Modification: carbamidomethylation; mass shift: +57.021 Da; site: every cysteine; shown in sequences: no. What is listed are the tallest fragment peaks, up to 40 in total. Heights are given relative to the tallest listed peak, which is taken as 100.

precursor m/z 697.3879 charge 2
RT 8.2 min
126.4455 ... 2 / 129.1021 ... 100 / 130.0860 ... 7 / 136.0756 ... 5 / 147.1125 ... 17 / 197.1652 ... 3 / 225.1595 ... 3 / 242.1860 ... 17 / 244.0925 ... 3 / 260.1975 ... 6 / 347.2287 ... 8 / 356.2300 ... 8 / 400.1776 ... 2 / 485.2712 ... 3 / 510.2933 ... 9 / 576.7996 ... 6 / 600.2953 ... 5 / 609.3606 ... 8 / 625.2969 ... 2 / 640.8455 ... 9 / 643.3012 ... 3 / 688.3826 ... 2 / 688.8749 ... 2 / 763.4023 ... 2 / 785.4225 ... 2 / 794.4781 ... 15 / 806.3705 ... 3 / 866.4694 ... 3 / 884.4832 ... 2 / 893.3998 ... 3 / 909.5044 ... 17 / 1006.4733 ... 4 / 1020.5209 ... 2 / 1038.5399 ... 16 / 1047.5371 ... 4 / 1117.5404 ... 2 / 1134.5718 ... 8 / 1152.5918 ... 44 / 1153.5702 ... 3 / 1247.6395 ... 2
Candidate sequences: {"LKNEDGKVYSIK": 0.99}
Mods: none | Molecular formula: C62H104N16O20 | Theoretical neutral mass: 1392.7613 Da | Explained intensity: 92% | Bond coverage: 10 of 11 | Protein: Tricalbin (SMACR_02980, A0A8S8ZX74) | Residues: 1043-1054 | Species: Sordaria macrospora | Order not shown by the fragments: G6-K7
What each peak is:
126.4455 ... 2 unassigned / 129.1021 ... 100 y1-H2O / 130.0860 ... 7 y1-NH3 / 136.0756 ... 5 imm(Y) / 147.1125 ... 17 y1 / 197.1652 ... 3 unassigned / 225.1595 ... 3 b2-NH3 / 242.1860 ... 17 b2 / 244.0925 ... 3 NE internal / 260.1975 ... 6 y2 / 347.2287 ... 8 y3 / 356.2300 ... 8 b3 / 400.1776 ... 2 unassigned / 485.2712 ... 3 b4 / 510.2933 ... 9 y4 / 576.7996 ... 6 y10²⁺ / 600.2953 ... 5 b5 / 609.3606 ... 8 y5 / 625.2969 ... 2 unassigned / 640.8455 ... 9 y11²⁺ / 643.3012 ... 3 unassigned / 688.3826 ... 2 p-H2O²⁺ / 688.8749 ... 2 p-NH3²⁺ / 763.4023 ... 2 unassigned / 785.4225 ... 2 b7 / 794.4781 ... 15 y7 / 806.3705 ... 3 unassigned / 866.4694 ... 3 b8-H2O / 884.4832 ... 2 b8 / 893.3998 ... 3 unassigned / 909.5044 ... 17 y8 / 1006.4733 ... 4 unassigned / 1020.5209 ... 2 y9-H2O / 1038.5399 ... 16 y9 / 1047.5371 ... 4 b9 / 1117.5404 ... 2 b10-NH3 / 1134.5718 ... 8 b10 / 1152.5918 ... 44 y10 / 1153.5702 ... 3 unassigned / 1247.6395 ... 2 unassigned

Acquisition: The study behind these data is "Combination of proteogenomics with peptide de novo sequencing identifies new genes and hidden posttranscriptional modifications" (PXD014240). Organism: Sordaria macrospora. Sample details: strain: R19027 (wild type); genotype: wild type; genome: PRJNA391581; material: mycelium; time: 7 days; medium: BMM liquid medium; method: trypsin digestion, pH 8. Protease for the digest: trypsin.